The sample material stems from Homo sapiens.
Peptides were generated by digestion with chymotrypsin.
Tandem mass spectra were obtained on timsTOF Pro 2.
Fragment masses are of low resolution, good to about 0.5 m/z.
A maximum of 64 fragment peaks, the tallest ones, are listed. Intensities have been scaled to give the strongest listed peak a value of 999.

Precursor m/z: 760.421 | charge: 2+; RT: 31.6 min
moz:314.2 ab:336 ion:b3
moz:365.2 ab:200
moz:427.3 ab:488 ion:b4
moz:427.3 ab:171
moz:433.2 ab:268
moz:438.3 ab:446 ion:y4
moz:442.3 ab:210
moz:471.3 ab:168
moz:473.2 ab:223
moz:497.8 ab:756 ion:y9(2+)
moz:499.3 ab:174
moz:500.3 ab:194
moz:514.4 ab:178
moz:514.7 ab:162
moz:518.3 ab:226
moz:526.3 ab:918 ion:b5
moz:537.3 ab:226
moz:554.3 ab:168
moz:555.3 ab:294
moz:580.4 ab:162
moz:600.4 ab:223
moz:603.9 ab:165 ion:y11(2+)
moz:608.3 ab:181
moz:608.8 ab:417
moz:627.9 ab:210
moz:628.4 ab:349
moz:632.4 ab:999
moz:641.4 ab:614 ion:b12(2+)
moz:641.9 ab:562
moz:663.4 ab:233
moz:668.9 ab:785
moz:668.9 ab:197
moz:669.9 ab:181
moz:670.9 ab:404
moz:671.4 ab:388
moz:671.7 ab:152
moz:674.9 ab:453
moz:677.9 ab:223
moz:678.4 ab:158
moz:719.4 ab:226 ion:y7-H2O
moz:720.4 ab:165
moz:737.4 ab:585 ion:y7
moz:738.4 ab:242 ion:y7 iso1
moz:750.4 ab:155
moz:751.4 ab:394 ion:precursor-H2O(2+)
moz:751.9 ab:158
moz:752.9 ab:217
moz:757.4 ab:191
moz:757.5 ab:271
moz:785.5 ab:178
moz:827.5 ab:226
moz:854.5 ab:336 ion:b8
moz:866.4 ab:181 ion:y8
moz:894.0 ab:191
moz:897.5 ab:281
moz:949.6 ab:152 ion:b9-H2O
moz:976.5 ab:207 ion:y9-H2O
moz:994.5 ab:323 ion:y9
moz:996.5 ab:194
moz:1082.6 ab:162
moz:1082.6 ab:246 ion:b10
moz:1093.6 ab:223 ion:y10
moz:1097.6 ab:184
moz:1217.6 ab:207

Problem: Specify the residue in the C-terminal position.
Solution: Tyrosine (Y).

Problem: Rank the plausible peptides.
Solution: {"ALELVKEAIDKAGY": "high, 99%"}

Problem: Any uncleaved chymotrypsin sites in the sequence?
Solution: Cleavage was missed after L2 and L4, for a total of 2.